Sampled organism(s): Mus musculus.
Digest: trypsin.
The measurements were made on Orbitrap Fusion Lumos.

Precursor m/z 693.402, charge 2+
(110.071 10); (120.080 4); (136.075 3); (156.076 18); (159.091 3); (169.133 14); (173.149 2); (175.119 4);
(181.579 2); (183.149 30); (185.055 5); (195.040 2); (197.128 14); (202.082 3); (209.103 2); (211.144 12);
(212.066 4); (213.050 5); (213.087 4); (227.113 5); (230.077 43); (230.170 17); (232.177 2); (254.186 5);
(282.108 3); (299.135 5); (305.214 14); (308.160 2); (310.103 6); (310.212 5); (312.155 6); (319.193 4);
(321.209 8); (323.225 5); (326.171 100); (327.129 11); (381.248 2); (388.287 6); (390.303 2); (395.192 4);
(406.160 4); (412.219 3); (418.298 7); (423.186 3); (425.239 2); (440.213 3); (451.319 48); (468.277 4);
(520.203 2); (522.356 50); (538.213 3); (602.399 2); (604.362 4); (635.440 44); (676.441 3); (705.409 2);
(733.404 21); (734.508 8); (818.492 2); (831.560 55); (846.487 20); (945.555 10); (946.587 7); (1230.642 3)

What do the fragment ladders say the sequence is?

The precursor sits at m/z 693.402 with charge 2+, so the neutral mass is 1384.789 Da.

y series | from C-terminus | start H2O + H+ (19.018):
y1 451.319: +432.301 = K(+304.21)
y2 522.356: +71.037 = A
y3 635.440: +113.084 = L/I
y4 734.508: +99.068 = V
y5 831.560: +97.052 = P
y6 946.587: +115.027 = D
Subtracting the last y ion from MH+: 439.21 = unidentified residues

b fragments, read from the N-terminus, starting with one proton (1.007):
b2 230.077: +229.070 = a gap consistent with D + N
b3 327.129: +97.052 = P
b4 440.213: +113.084 = L/I

Sequence with mass gaps: [229.070 Da]PLDPVLAK(tmtpro). Read L as L or I.

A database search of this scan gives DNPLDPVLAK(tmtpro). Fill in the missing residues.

229.070 = DN (calculated 229.070)
Calculated mass 1384.789 Da; observed 1384.789 Da.

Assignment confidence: 99%
Peak assignments:
- 169.133: int(PV-CO)
- 183.149: int(PL-CO)
- 197.128: int(PV)
- 202.082: a2
- 211.144: int(PL)
- 212.066: b2-H2O
- 213.050: b2-NH3
- 213.087: int(DP)
- 230.077: b2
- 299.135: a3
- 305.214: cleaved tag
- 310.103: b3-NH3
- 310.212: int(PVL)
- 312.155: int(DPV)
- 326.171: int(PLD)
- 327.129: b3
- 381.248: int(PVLA)
- 412.219: a4
- 423.186: b4-NH3
- 425.239: int(LDPV)
- 440.213: b4
- 451.319: y1
- 522.356: y2
- 538.213: b5-NH3
- 635.440: y3
- 734.508: y4
- 831.560: y5
- 946.587: y6